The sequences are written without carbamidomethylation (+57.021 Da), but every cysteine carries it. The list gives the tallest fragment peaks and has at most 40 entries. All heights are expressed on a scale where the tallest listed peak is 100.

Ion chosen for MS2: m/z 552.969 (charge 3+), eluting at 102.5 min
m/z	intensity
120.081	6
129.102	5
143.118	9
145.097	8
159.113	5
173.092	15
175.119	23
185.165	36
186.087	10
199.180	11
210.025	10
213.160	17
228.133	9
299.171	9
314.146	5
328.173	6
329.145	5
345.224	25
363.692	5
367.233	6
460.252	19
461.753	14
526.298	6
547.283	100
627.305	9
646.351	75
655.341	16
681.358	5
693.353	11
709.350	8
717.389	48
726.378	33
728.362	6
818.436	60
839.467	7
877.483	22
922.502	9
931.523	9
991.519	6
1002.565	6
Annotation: 175.119: y1+ +R | 345.224: y3+ +AV | 460.252: y4+ +D | 547.283: y5+ +S | 646.351: y6+ +V | 717.389: y7+ +A | 818.436: y8+ +T | 931.523: y9+ +I | 1002.565: y10+ +A | 213.160: b2+ +VI | 526.298: b5+ +GQQ | 655.341: b6+ +E | 726.378: b7+ +A | 839.467: b8+ +I | 709.350: b7-NH3+ | 922.502: b9-H2O+ | 185.165: a2+ | 145.097: int(TA-CO) | 173.092: int(TA) | 186.087: int(GQ) | 299.171: int(IGQ) | 314.146: int(GQQ) | 329.145: int(QEA)
Match: VIGQQEAITAVSDAVR (firm)
PTMs: none
Formula: C70H121N21O25
Calculated mass: 1655.8842 Da
Explained intensity: 79%
Bonds covered: 11 of 15
Source protein: Probable ClpA/B protease ATP binding subunit (PA0459, Q9I659)
Location: 512-527
Order not fixed by the main ion series: V1-I2, G3-Q5, A14-V15

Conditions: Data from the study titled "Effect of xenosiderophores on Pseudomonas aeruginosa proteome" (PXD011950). The origin of the sample is Pseudomonas aeruginosa PAO1. Conditions of this sample: strain: PAO1; material: cell lysate; medium: iron-starvation medium. Digestion protease: trypsin. The data come from Q Exactive.